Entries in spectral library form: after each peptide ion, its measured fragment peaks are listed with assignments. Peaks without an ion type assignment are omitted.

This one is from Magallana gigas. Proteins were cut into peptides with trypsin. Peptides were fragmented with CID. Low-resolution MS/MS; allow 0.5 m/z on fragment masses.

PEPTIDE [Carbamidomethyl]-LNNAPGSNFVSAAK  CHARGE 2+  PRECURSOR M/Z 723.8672
285.3:0.056 = b2
376.3:0.039 = y4
382.2:0.068 = b3-NH3
383.4:0.014 = b3-NH3 13C
399.3:0.120 = b3
400.4:0.018 = b3 13C
452.2:0.026 = b4-H2O
453.2:0.056 = b4-NH3
470.2:0.380 = b4
471.3:0.052 = b4 13C
539.2:0.039 = a5
606.3:0.023 = b6-H2O
622.4:0.015 = y6
638.9:0.028 = y13++
715.2:0.140 = parent-H2O++
880.5:0.020 = y9
881.6:0.012 = y9 13C
977.5:1.000 = y10
978.5:0.438 = y10 13C
1048.5:0.096 = y11
1049.5:0.063 = y11 13C
1071.6:0.023 = b10
1072.6:0.013 = b10 13C
1162.6:0.107 = y12
1163.6:0.051 = y12 13C
1300.6:0.012 = b13
Estimated confidence: highly likely

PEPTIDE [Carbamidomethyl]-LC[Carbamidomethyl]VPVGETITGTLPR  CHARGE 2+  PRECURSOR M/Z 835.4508
272.2:0.051 = y2
331.2:0.083 = b2
385.3:0.050 = y3
430.3:0.208 = b3
431.3:0.049 = b3 13C
543.3:0.086 = y5
621.0:0.074 = y12++
644.4:0.099 = y6
645.4:0.031 = y6 13C
670.6:0.147 = y13++
750.5:0.043 = y14++
826.7:0.134 = parent-H2O++
858.6:0.076 = y8
859.6:0.043 = y8 13C
987.6:0.033 = y9
1026.5:0.039 = b9
1044.5:0.147 = y10
1045.5:0.063 = y10 13C
1127.7:0.034 = b10
1128.6:0.024 = b10 13C
1143.7:0.028 = y11
1222.7:0.047 = y12-H2O
1240.7:1.000 = y12
1241.7:0.671 = y12 13C
1285.7:0.032 = b12
1339.8:0.121 = y13
1340.8:0.081 = y13 13C
1380.7:0.052 = b13-H2O
1381.7:0.031 = b13-H2O 13C
Estimated confidence: highly likely

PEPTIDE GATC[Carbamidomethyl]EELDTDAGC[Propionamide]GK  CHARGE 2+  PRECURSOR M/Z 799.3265
378.2:0.099 = y3
435.3:0.325 = y4
501.2:0.070 = b5-H2O
506.2:0.319 = y5
507.3:0.062 = y5 13C
621.3:0.343 = y6
622.3:0.063 = y6 13C
630.2:0.173 = b6-H2O
648.3:0.124 = b6
675.9:0.102 = y12-H2O++
684.9:0.521 = y12++
705.3:0.064 = y7-NH3
722.3:0.530 = y7
723.4:0.214 = y7 13C
735.5:0.771 = y13++
743.3:0.343 = b7-H2O
744.3:0.077 = b7-H2O 13C
761.3:0.278 = b7
762.3:0.097 = b7 13C
790.2:0.976 = parent-H2O++
819.3:0.077 = y8-H2O
837.4:1.000 = y8
838.4:0.318 = y8 13C
858.4:0.065 = b8-H2O
876.3:0.222 = b8
877.4:0.079 = b8 13C
950.4:0.509 = y9
951.4:0.240 = y9 13C
959.4:0.104 = b9-H2O
977.3:0.121 = b9
1074.4:0.073 = b10-H2O
1079.4:0.269 = y10
1080.4:0.169 = y10 13C
1092.3:0.182 = b10
1093.5:0.071 = b10 13C
1145.4:0.140 = b11-H2O
1163.5:0.167 = b11
1164.6:0.061 = b11 13C
1368.5:0.089 = y12
1376.5:0.084 = b13-H2O
1394.5:0.133 = b13
1395.5:0.082 = b13 13C
Estimated confidence: highly likely

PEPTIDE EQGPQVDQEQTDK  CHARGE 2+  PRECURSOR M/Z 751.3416
258.1:0.024 = b2
262.2:0.035 = y2
363.3:0.110 = y3
474.3:0.024 = y4-NH3
491.3:0.082 = y4
522.2:0.290 = b5-H2O
594.5:0.324 = y10++
603.4:0.032 = y5-NH3
620.3:0.150 = y5
621.4:0.735 = b6-H2O
622.6:0.671 = y11++
639.4:0.058 = b6
687.1:0.026 = y12++
730.4:0.057 = y6-H2O
731.4:0.119 = y6-NH3
732.4:0.051 = y6-NH3 13C
736.4:0.072 = b7-H2O
742.5:0.214 = parent-H2O++
845.4:0.054 = y7-H2O
846.4:0.063 = y7-NH3
847.4:0.025 = y7-NH3 13C
863.4:1.000 = y7
864.4:0.479 = y7 13C
962.5:0.212 = y8
963.5:0.130 = y8 13C
993.5:0.082 = b9-H2O
1187.6:0.040 = y10
1222.6:0.057 = b11-H2O
1244.6:0.104 = y11
1245.6:0.065 = y11 13C
Estimated confidence: almost certain